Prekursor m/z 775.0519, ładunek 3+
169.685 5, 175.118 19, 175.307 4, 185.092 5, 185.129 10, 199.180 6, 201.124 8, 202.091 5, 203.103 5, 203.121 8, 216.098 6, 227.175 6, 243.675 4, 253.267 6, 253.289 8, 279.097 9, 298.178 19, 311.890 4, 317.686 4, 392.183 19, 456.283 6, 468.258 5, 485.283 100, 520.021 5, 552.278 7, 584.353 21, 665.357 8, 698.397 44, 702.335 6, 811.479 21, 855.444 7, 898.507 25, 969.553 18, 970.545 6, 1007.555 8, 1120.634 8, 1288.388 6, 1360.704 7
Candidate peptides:
1. YDILTDTWSQMASLNVPAAAR [strong, 90%]
Modified residues: none | Elemental formula: C102H159N27O33S | Calculated monoisotopic mass: 2322.1314 Da | Error: +1.0 ppm | Intensity explained: 66% | Cleavages seen: 9 of 20 | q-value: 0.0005 | Precursor neutral mass: 2322.134 Da | Order taken from the database: Y1-D2, L4-M11, P17-A20
Fragment ions: 175.118 y(1) | 199.180 int(IL-28) | 201.124 int(SL) | 216.098 int(SQ) | 227.175 int(IL) | 279.097 b(2) | 392.183 b(3) | 468.258 y(5)-17 | 485.283 y(5) | 584.353 y(6) | 698.397 y(7) | 811.479 y(8) | 898.507 y(9) | 969.553 y(10)

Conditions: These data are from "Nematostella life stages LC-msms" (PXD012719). The sample analysed here came from Nematostella vectensis. The peptides result from digestion with trypsin. MS/MS acquired on Q Exactive. The peak lists were processed by MaxQuant, which moves fragments of known charge to their 1+ m/z.